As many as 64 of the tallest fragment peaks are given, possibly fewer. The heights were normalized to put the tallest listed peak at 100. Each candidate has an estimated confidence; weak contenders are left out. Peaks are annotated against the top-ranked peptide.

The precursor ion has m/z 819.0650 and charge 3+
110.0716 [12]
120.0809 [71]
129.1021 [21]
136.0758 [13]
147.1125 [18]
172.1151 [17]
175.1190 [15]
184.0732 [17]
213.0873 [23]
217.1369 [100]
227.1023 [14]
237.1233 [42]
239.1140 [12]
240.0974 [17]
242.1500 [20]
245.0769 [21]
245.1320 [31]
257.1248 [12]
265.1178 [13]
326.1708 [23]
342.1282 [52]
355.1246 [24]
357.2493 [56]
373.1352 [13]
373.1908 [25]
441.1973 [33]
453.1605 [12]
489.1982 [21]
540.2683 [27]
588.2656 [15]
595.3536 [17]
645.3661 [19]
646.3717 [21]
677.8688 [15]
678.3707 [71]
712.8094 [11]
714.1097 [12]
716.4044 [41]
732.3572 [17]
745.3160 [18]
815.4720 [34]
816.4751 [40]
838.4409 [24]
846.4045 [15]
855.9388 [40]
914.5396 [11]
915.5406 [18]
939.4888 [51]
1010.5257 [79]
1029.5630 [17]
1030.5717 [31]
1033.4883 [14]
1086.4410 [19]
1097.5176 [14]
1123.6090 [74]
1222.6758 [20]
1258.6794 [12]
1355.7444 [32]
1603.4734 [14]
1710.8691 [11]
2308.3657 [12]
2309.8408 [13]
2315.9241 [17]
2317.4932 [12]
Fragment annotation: 147.1125 is y1 | 357.2493 is y3 | 595.3536 is y5 | 838.4409 is y7 | 939.4888 is y8 | 1010.5257 is y9 | 1123.6090 is y10 | 1222.6758 is y11 | 1710.8691 is y15 | 855.9388 is y15^2 | 245.1320 is b2 | 373.1908 is b3 | 745.3160 is b6 | 1086.4410 is b9 | 129.1021 is y1-H2O | 1033.4883 is y18-NH3^2 | 1097.5176 is y19-NH3^2 | 217.1369 is a2 | 227.1023 is int EP | 239.1140 is int TH | 242.1500 is int LQ | 245.0769 is int DE | 257.1248 is int QQ | 342.1282 is int DEP | 355.1246 is int QDE-H2O | 373.1352 is int QDE | 489.1982 is int PEDF | 588.2656 is int PEDFV | 110.0716 is imm H | 120.0809 is imm F
Candidate: MLQQDEPEDFVLATNETHPIK
How sure: secure
Molecular formula: C107H167N27O37S; Explained intensity: 55%; Backbone bonds with an ion: 12 of 20; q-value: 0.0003; Organism: Phaffia rhodozyma; Precursor neutral mass: 2454.173 Da; Order not shown by the fragments: M1-L2, Q4-E6, P7-D9, N15-E16, T17-H18, P19-I20

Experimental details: Biological source: Phaffia rhodozyma. Sample details: strain: CBS 6938; material: cells; time: 12 h culture; extract: K-ε-GG ubiquitin remnant peptide enrichment. Digestion enzyme: trypsin. The measurements used Q Exactive HF-X as the mass spectrometer and HCD for fragmentation.